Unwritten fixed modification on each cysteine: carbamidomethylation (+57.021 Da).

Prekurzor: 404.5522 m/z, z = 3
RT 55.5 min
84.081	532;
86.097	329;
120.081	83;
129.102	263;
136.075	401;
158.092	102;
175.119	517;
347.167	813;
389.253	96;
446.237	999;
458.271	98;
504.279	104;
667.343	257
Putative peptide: KFLDYVVGDR, probability 99%
Modified residues: none | Elemental formula: C56H86N14O16 | Monoisotopic mass: 1210.6346 Da | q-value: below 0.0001 | Protein match: Penicillin-binding protein PBP2X (pbp2x, A0AAX1K0V7) | Protein positions: 7-16 | Measured neutral mass: 1210.635 Da
Identified fragments: y1 = 175.119; y3 = 347.167; y4 = 446.237; b3 = 389.253; b4 = 504.279; b5 = 667.343; y1-17 = 158.092; imm(K-17) = 84.081; imm(L/I) = 86.097; imm(F) = 120.081; imm(Y) = 136.075

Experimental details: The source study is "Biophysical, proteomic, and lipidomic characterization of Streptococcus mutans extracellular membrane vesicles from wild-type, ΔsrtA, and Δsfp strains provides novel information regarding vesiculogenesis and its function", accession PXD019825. Source species: Streptococcus mutans serotype C. Conditions of this sample: material: cytoplasmic membrane; medium: Terleckyj defined medium; genotype: sfp deletion. The peptides result from digestion with trypsin. Note that the instrument was Q Exactive HF.